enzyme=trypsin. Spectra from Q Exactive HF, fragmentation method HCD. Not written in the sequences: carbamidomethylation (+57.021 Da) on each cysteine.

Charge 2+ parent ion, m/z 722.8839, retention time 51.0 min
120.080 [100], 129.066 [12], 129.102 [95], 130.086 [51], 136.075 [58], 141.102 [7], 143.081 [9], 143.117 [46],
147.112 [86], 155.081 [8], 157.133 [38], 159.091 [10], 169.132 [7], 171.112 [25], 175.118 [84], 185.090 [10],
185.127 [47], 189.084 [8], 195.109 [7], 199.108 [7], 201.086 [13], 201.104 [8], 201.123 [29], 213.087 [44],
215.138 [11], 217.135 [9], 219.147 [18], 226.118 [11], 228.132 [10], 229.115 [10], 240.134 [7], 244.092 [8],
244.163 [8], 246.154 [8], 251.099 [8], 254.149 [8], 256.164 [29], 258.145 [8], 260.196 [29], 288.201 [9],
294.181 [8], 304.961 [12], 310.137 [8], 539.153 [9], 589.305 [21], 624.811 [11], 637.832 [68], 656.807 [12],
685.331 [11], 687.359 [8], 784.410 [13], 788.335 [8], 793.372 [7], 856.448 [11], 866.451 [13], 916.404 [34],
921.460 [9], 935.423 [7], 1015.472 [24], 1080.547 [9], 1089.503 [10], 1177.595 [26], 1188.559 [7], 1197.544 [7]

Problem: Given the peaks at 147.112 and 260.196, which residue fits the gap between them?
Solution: gap=113.084; residue=leucine or isoleucine (L/I); residue mass=113.084

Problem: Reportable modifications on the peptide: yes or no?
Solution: Modifications to report: none.

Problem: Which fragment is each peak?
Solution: y1 (147.11), y2 (260.20), y7 (866.45), y9 (1080.55), y10 (1177.60), y10^2 (589.31), y11^2 (637.83), y12^2 (687.36), b2 (171.11), y1-18 (129.10), y1-17 (130.09), a2 (143.12), internal VPP (294.18), internal PPD (310.14), imm. Y (136.08)

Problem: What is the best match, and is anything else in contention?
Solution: AVPPDVYTDQVIK
Match confidence: 99%
Also possible: none found

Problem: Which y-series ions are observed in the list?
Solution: y1, y2, y7, y9, y10, y11 and y12.

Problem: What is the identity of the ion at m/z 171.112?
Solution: Ion b2 is the peak at m/z 171.112: the first 2 residues (AV), charge 1+.

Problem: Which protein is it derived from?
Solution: Integrator complex subunit 8 (Ints8, Q80V86), residues 870 to 882.

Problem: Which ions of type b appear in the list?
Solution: b2.